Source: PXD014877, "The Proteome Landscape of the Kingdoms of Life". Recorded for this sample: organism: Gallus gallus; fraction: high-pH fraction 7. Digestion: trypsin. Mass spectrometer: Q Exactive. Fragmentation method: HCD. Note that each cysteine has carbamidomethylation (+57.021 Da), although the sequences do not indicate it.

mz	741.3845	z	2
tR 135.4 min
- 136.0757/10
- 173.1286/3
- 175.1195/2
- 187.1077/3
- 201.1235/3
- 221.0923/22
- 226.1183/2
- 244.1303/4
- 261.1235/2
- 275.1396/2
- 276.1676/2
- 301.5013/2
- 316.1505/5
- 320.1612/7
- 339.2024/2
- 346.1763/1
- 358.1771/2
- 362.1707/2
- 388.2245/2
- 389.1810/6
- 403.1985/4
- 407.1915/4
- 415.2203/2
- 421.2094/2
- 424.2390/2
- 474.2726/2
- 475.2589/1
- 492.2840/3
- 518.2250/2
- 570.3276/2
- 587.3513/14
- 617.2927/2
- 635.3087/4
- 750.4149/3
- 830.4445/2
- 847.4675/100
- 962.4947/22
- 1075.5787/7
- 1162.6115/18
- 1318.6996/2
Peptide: YGVSLDPYPTITR
Posterior probability: 99%
Mods: none
Elemental formula: C68H104N16O21
Monoisotopic mass: 1480.7562 Da
Precursor mass error: -1.2 ppm
Share of listed intensity explained: 92%
Bonds covered: 10 of 12
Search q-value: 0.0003
Source protein: Maleylacetoacetate isomerase (GSTZ1, A0A1D5PN41)
Stretches of unproven order: P9-I11
Matched peaks:
ion	m/z
y(1) +R	175.1195
y(2) +T	276.1676
y(5) +PTI	587.3513
y(6) +Y	750.4149
y(7) +P	847.4675
y(7)²⁺	424.2390
y(8) +D	962.4947
y(9) +L	1075.5787
y(10) +S	1162.6115
y(12) +GV	1318.6996
b(2) +YG	221.0923
b(3) +V	320.1612
b(4) +S	407.1915
b(6) +LD	635.3087
y(5)-NH3	570.3276
y(7)-NH3	830.4445
b(4)-H2O	389.1810
b(6)-H2O	617.2927
int SL-CO	173.1286
int VS	187.1077
int SL	201.1235
int GVS-H2O	226.1183
int GVS	244.1303
int PY	261.1235
int SLD	316.1505
int PYP	358.1771
int YPT	362.1707
int VSLD	415.2203
int YPTI	475.2589
imm(Y)	136.0757